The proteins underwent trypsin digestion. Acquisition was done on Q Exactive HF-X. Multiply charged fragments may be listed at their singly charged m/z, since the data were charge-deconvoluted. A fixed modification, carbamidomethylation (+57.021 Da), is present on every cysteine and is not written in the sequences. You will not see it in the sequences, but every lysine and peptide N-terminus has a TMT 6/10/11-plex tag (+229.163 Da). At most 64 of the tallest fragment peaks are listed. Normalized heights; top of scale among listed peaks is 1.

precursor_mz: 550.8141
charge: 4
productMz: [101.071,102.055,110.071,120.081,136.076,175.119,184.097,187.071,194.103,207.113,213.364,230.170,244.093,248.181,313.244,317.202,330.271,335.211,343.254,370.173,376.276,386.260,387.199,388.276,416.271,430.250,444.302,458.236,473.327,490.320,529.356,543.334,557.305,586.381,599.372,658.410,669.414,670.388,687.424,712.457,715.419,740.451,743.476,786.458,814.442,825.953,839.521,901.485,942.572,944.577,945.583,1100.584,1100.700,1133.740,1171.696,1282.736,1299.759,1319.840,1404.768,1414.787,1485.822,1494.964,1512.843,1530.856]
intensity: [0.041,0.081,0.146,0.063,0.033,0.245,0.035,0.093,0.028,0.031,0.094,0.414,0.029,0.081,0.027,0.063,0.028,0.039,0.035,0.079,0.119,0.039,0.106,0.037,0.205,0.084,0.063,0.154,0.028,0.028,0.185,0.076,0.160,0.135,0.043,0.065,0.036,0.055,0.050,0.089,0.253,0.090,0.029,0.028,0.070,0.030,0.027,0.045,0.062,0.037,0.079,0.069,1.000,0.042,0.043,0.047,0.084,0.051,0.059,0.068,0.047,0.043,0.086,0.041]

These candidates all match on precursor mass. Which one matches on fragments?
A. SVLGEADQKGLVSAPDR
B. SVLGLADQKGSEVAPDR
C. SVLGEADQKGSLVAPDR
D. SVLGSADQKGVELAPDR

Option C: SVLGEADQKGSLVAPDR. Looking at matched b and y ions, we get 16 for A, 9 for B, 19 for C and 8 for D.

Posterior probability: 99%
Labelled peaks:
ion	m/z
immonium Q	101.071
immonium E	102.055
y1	175.119
y3++	194.103
whole tag	230.170
b1	317.202
y3-NH3	370.173
y3	387.199
a2	388.276
b2	416.271
y4	458.236
b3	529.356
y5	557.305
b4	586.381
y6	670.388
a5	687.424
b5	715.419
b6	786.458
y8	814.442
b7	901.485
y9	1171.696
y10-NH3	1282.736
y10	1299.759
y11	1414.787
y12	1485.822
b11-H2O	1512.843
b11	1530.856